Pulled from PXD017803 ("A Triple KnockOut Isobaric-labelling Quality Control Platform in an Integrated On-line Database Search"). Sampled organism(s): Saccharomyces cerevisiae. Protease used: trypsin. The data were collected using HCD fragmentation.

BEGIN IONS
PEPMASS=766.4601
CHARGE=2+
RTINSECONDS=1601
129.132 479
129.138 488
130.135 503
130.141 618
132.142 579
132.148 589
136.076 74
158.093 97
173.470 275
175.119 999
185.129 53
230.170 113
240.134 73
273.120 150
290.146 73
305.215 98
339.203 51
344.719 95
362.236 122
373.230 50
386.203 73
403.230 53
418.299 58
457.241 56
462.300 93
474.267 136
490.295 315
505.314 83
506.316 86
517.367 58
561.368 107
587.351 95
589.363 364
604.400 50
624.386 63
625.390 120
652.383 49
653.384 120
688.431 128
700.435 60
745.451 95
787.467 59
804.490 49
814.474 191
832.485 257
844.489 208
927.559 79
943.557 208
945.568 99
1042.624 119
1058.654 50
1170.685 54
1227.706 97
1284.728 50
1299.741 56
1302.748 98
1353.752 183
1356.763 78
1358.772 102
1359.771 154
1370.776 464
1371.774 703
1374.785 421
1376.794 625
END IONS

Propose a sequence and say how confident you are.
- [+304.2054]-GQVVGSIIALDR - 0.99

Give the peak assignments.
y1-NH3+ 158.093, y1+ 175.119, y2-NH3+ 273.120, y2+ 290.146, cleaved tag 305.215, b1+ 362.236, y3-NH3+ 386.203, y3+ 403.230, y4-NH3+ 457.241, a2+ 462.300, y4+ 474.267, b2+ 490.295, a3+ 561.368, y5+ 587.351, b3+ 589.363, b4+ 688.431, y6+ 700.435, b5+ 745.451, y7+ 787.467, a6+ 804.490, b6-H2O+ 814.474, b6+ 832.485, y8+ 844.489, b7-H2O+ 927.559, y9+ 943.557, b7+ 945.568, y10+ 1042.624, b8+ 1058.654, y11+ 1170.685

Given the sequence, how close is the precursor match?
Computed m/z 766.4591, giving +1.3 ppm error.

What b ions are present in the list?
b1, b2, b3, b4, b5, b6, b7 and b8.

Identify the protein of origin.
Orotate phosphoribosyltransferase 1 (URA5, P13298), residues 153 to 164.

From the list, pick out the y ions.
y1, y2, y3, y4, y5, y6, y7, y8, y9, y10 and y11.